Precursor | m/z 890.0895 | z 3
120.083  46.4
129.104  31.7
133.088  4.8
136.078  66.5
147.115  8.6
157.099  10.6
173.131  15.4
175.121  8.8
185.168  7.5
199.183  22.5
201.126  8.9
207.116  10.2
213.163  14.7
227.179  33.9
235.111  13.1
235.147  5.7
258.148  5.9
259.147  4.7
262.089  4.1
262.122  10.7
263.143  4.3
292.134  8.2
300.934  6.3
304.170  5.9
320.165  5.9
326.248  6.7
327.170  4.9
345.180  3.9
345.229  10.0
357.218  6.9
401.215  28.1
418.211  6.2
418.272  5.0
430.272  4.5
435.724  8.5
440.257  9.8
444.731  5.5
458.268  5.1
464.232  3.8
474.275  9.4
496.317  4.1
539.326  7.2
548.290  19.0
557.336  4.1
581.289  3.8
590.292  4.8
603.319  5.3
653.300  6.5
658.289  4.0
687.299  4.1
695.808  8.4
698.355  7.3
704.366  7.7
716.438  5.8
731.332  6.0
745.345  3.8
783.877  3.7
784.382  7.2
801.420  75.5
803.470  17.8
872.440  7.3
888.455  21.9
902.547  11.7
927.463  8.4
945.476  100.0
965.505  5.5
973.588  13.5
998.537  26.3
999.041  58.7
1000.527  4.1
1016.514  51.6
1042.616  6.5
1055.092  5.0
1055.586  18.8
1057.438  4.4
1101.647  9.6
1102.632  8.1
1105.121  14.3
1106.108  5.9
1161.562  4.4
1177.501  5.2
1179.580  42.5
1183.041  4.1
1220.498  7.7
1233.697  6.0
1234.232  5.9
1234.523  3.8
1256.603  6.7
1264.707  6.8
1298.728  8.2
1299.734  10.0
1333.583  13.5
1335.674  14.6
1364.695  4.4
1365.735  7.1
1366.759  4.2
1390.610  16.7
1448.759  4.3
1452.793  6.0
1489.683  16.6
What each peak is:
- 175.121: y1 +R
- 345.229: y3 +GL
- 474.275: y4 +E
- 603.319: y5 +E
- 704.366: y6 +T
- 801.420: y7 +P
- 401.215: y7++
- 888.455: y8 +S
- 444.731: y8++
- 945.476: y9 +G
- 1016.514: y10 +A
- 1179.580: y11 +Y
- 590.292: y11++
- 1335.674: y13 +GV
- 1448.759: y14 +L
- 1183.041: y21++
- 157.099: b2 +GV
- 304.170: b3 +F
- 418.211: b4 +N
- 1057.438: b9
- 1220.498: b10 +Y
- 1333.583: b11 +L
- 1390.610: b12 +G
- 695.808: b12++
- 1489.683: b13 +V
- 745.345: b13++
- 435.724: y8-H2O++
- 927.463: y9-H2O
- 464.232: y9-H2O++
- 1161.562: y11-H2O
- 581.289: y11-H2O++
- 658.289: b6-H2O
- 687.299: b12-NH3++
- 129.104: a2
- 207.116: YA-CO internal
- 235.111: YA internal
- 235.147: VY-CO internal
- 262.122: FN internal
- 263.143: VY internal
- 292.134: YAG internal
- 320.165: GVY internal
- 120.083: imm(F)
- 136.078: imm(Y)
Putative peptide: GVFNEEDEHYLGVYAGSPTEEGLR [99%]
Elemental formula: C117H170N30O42 | Monoisotopic mass: 2667.2089 Da | Mass error: +14.1 ppm | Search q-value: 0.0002 | Order taken from the database: G1-V2, E5-H9, G22-L23
Another precursor seems to contribute: IIVSTYQAVSGAGISAIK [z=2] - y1 147.115, b2 227.179, b3 326.248, y4 418.272, y8 716.438, y9 803.470, y10 902.547, y12 1101.647, y13 1264.707, y15 1452.793

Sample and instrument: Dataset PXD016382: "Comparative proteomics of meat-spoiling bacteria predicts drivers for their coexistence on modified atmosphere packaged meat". Recorded for this sample: material: bacterial cells; medium: meat simulation medium; time: exponential growth phase. Digestion protease: trypsin. Acquisition: HCD on Q Exactive HF-X.